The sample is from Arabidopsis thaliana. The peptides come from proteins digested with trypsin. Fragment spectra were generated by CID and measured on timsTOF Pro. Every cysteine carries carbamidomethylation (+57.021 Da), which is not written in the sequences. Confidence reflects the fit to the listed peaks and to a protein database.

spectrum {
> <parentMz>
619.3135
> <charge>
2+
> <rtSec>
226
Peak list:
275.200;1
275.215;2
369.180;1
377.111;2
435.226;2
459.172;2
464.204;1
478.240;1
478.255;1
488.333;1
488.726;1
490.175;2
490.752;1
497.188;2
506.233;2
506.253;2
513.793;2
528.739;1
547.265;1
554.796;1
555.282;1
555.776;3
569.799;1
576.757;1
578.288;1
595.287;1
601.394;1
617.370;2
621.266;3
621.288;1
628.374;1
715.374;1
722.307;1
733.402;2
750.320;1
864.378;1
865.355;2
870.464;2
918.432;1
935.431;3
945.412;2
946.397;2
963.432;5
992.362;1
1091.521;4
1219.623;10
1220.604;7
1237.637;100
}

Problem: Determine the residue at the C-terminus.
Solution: It is lysine (K).

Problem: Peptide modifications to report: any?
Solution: Yes. Modification(s): cyclisation to pyroglutamate on the N-terminus.

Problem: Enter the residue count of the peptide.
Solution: Residue count: 10.

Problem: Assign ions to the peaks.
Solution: 275.22 (y2+ +KK), 617.37 (y5+ +ENV), 435.23 (y7++ +HD), 369.18 (b3+ +[-17.0265]-QKE), 506.23 (b4+ +H), 621.27 (b5+ +D), 750.32 (b6+ +E), 963.43 (b8+ +NV), 1091.52 (b9+ +K), 715.37 (y6-NH3+), 490.75 (y8-H2O++), 554.80 (y9-H2O++), 555.28 (y9-NH3++), 945.41 (b8-H2O+), 946.40 (b8-NH3+), 935.43 (a8+)

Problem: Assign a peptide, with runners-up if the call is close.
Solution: [-17.0265]-QKEHDENVKK [0.99]

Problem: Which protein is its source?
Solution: Delta(24)-sterol reductase (DIM, Q39085), residues 60 to 69.

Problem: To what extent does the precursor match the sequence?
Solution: The error is +2.1 ppm, given a calculated m/z of 619.3122.